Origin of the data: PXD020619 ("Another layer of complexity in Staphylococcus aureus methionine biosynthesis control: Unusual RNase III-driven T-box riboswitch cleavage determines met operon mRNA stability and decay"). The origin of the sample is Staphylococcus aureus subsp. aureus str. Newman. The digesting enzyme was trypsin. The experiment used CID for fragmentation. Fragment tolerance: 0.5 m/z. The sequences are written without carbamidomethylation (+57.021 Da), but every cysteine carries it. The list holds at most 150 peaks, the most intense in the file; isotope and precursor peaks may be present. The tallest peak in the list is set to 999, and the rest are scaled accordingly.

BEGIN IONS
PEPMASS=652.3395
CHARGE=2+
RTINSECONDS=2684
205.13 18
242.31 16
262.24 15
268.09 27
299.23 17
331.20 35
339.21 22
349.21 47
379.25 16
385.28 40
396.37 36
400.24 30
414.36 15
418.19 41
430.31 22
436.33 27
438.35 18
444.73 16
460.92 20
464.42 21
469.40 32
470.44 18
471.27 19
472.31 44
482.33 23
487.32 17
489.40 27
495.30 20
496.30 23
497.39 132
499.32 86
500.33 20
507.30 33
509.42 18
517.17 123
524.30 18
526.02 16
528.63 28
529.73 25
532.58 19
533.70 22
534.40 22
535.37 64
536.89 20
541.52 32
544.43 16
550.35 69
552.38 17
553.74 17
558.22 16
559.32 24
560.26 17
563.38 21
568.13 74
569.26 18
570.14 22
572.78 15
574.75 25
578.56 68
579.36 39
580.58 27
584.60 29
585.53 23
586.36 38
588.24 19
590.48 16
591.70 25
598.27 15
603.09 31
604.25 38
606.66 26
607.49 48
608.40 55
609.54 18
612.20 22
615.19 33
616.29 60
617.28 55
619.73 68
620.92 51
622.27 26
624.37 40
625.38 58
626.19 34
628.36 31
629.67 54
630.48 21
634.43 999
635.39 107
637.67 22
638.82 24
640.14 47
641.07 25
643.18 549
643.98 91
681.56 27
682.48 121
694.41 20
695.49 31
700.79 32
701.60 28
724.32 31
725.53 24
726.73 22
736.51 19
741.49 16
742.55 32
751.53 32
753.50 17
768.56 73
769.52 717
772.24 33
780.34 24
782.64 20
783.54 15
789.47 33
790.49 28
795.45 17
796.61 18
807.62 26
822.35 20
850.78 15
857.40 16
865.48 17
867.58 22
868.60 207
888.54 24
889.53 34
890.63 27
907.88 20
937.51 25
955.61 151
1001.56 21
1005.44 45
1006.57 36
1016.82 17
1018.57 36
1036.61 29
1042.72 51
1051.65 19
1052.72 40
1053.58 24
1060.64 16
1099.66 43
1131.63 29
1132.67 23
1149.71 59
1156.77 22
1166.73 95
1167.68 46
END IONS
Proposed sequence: FGGSSVSNATQIK[Label:13C(6)15N(2)]
Probability correct: 99%
Modifications: a heavy SILAC label on K13
Elemental formula: C49[13C]6H90N14[15N]2O20
Explained intensity: 34%
Bonds covered: 11 of 12
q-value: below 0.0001
Species: Staphylococcus aureus
Order taken from the database: N8-A9
Peak labels:
769.52 y7
643.18 parent-H2O^2
868.60 y8
955.61 y9
497.39 y4
682.48 y6
535.37 b6
1149.71 b12
1042.72 y10
349.21 b4
1099.66 y11
418.19 b5-H2O
396.37 y3
1018.57 b11-H2O
331.20 b4-H2O
789.47 b9-H2O
751.53 y7-H2O
1131.63 b12-H2O
1036.61 b11
436.33 b5
622.27 b7
1156.77 y12